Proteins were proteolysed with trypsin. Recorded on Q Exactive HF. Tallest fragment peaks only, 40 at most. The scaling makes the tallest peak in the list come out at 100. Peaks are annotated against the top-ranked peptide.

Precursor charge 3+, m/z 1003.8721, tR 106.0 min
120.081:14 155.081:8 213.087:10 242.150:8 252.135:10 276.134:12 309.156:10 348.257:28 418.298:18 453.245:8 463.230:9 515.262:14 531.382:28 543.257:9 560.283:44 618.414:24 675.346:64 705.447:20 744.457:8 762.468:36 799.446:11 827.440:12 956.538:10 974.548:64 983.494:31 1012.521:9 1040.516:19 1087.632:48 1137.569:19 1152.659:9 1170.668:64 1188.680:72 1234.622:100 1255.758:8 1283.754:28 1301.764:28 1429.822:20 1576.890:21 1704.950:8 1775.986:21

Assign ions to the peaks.
675.346 is y7, 983.494 is y10, 1040.516 is y11, 1137.569 is y12, 1234.622 is y13, 418.298 is b1, 531.382 is b2, 618.414 is b3, 705.447 is b4, 762.468 is b5, 974.548 is b7, 1087.632 is b8, 1188.680 is b9, 1301.764 is b10, 1429.822 is b11, 1576.890 is b12, 1704.950 is b13, 1775.986 is b14, 744.457 is b5-H2O, 956.538 is b7-H2O, 1170.668 is b9-H2O, 1283.754 is b10-H2O, 155.081 is int(GP), 213.087 is int(PD), 242.150 is int(LQ), 252.135 is int(PPG), 276.134 is int(QF), 309.156 is int(PPN), 453.245 is int(PGLGQ), 463.230 is int(PGPPN), 560.283 is int(PPGPPN), 120.081 is immonium F

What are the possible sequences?
#1 (tmtpro)-LLSSGPDLTLQFQAPPGPPNPGLGQGF (prob. 0.99)

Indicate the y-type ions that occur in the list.
y7, y10, y11, y12 and y13.

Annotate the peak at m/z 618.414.
m/z 618.414: b3, the first 3 residues (LLS), charge 1+.

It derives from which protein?
Seizure 6-like protein 2 (Sez6l2, A6I9J3), residues 605 to 631.

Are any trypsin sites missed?
None present.